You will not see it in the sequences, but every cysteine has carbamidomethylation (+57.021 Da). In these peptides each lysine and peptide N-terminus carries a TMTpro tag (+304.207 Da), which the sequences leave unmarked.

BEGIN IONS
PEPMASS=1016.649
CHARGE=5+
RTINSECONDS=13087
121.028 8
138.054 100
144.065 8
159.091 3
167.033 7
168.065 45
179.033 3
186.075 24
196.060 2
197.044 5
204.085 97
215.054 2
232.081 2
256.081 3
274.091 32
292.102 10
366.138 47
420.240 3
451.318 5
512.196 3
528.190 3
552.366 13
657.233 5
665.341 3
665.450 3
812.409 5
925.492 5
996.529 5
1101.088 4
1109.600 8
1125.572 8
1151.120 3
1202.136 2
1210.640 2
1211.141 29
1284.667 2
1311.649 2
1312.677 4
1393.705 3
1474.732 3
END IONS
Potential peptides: {"DASSFLAEWQNITK plus an N-glycan near 2861 Da; its composition is open": 0.90}
Peak identities:
451.318 → y1
552.366 → y2
665.450 → y3
420.240 → b1
665.341 → b4
812.409 → b5
925.492 → b6
996.529 → b7
1125.572 → b8
1311.649 → b9
138.054 → HexNAc fragment oxonium
144.065 → HexNAc fragment oxonium
168.065 → HexNAc-2H2O oxonium
186.075 → HexNAc-H2O oxonium
204.085 → HexNAc oxonium
274.091 → NeuAc-H2O oxonium
292.102 → NeuAc oxonium
366.138 → HexHexNAc oxonium
528.190 → Hex2HexNAc oxonium
657.233 → HexHexNAcNeuAc oxonium
1109.600 → Y0 2+
1211.141 → Y1 2+
1312.677 → Y2 2+
1393.705 → Y3 2+
1474.732 → Y4 2+
159.091 → Imm-W

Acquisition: Organism of origin: Homo sapiens. Conditions of this sample: method: TMTpro 18-plex, Orbitrap HCD MS2. Peptides were produced with trypsin as the protease. Spectra were acquired by HCD fragmentation.